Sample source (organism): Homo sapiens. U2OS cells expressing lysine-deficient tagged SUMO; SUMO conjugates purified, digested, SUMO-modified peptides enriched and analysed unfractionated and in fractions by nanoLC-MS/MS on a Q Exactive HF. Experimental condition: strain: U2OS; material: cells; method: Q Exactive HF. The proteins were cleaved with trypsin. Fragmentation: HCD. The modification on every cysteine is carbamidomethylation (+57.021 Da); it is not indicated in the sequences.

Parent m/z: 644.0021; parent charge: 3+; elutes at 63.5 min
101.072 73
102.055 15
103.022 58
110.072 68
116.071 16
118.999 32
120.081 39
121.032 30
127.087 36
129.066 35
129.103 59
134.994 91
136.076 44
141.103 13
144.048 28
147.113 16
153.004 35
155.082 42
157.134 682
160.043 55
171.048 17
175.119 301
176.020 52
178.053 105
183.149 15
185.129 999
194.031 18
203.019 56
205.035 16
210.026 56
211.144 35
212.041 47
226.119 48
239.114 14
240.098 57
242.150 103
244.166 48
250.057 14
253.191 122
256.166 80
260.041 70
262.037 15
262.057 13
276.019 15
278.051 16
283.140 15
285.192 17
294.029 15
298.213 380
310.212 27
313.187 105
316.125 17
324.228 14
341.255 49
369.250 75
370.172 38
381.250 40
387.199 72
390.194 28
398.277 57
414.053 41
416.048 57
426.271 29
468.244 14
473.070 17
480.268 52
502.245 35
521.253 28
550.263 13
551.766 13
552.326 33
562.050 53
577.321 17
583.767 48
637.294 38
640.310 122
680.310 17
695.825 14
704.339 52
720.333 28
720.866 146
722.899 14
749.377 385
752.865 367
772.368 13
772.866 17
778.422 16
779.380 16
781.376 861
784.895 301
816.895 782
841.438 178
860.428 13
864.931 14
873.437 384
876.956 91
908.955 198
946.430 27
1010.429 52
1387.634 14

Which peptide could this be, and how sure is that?
#1 LALAGPQLRPEM(+15.99)SYPDR (secure)

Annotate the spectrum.
101.072 immonium Q, 102.055 immonium E, 127.087 internal GP-CO, 129.066 internal AG, 136.076 immonium Y, 155.082 internal GP, 157.134 a2, 175.119 y1, 185.129 b2, 226.119 internal PQ, 242.150 internal QL, 256.166 internal ALA, 283.140 internal GPQ, 298.213 b3, 313.187 internal ALAG, 341.255 a4, 369.250 b4, 370.172 y3-NH3, 387.199 y3, 398.277 a5, 426.271 b5, 550.263 y4, 551.766 y9-CH4SO^2, 583.767 y9^2, 637.294 y5, 640.310 y10^2, 695.825 y11-NH3^2, 704.339 y11^2, 720.333 y6-CH4SO, 720.866 y12-CH4SO^2, 749.377 y13-CH4SO^2, 752.865 y12^2, 772.368 y13-H2O^2, 772.866 y13-NH3^2, 781.376 y13^2, 784.895 y14-CH4SO^2, 816.895 y14^2, 841.438 y15-CH4SO^2, 864.931 y15-NH3^2, 873.437 y15^2, 876.956 y16-CH4SO^2, 908.955 y16^2, 946.430 y8-CH4SO, 1010.429 y8

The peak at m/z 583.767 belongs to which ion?
m/z 583.767 is identified as y9^2, representing the last 9 residues (RPEMSYPDR), charge 2+.